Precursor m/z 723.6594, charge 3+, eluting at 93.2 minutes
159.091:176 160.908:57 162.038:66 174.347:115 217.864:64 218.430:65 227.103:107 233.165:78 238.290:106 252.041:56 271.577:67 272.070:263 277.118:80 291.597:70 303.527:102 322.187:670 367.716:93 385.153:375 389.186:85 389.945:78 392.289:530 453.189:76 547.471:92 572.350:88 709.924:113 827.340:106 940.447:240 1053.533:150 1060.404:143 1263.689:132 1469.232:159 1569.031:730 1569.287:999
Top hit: (pyro)-QC(cam)LFENDPEINELFDFR (probable)
Modified residues: cyclisation to pyroglutamate on the N-terminus and carbamidomethylation on C2
Chemical formula: C97H137N23O32S
Error: +2.0 ppm
Peak identities:
- 322.187: y2
- 940.447: y7
- 1053.533: y8
- 272.070: b2
- 385.153: b3

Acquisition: The sample analysed here came from Schistosoma mansoni. Sample conditions: material: esophageal fragment; time: adult, 45 days after mouse infection. The digestion used trypsin.